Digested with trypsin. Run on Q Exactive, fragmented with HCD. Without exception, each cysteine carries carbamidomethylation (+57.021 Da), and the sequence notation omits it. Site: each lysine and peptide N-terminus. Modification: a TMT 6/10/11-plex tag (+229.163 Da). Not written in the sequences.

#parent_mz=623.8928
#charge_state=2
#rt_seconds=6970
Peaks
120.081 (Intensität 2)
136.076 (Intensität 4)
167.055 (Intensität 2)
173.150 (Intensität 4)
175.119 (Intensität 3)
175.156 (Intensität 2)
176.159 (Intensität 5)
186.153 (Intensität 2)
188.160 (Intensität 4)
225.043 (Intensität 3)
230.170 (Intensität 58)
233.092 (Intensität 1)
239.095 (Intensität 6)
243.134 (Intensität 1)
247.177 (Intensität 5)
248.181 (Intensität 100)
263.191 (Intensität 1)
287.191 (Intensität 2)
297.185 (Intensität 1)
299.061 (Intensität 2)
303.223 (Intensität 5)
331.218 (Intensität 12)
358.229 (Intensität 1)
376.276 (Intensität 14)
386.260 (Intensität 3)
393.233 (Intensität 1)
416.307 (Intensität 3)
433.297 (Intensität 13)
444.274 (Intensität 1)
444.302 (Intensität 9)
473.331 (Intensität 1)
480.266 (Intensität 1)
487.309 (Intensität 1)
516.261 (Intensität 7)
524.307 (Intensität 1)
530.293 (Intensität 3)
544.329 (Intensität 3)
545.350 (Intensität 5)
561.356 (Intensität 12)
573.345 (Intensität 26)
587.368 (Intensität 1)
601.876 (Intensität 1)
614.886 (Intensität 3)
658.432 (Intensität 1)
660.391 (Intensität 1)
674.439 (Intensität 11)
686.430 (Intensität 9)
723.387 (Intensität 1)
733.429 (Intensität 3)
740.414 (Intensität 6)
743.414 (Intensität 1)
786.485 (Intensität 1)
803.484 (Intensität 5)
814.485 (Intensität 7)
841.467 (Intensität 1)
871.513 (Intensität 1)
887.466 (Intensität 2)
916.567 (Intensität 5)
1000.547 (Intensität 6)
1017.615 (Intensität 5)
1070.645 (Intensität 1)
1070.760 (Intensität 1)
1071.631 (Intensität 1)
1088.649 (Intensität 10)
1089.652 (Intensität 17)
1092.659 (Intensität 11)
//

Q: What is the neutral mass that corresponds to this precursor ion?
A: 1245.771 Da, found by subtracting 1.00728 from the m/z and multiplying the difference by 2.

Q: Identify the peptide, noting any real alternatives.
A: TLEIQGK 0.99

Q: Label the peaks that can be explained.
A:
* 230.170 = intact tag
* 303.223 = a1
* 331.218 = b1
* 376.276 = y1
* 416.307 = a2
* 433.297 = y2
* 444.302 = b2
* 544.329 = y3-NH3
* 545.350 = a3
* 561.356 = y3
* 573.345 = b3
* 614.886 = prec-H2O++
* 658.432 = a4
* 674.439 = y4
* 686.430 = b4
* 803.484 = y5
* 814.485 = b5
* 871.513 = b6
* 916.567 = y6

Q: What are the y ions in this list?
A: y1, y2, y3, y4, y5 and y6.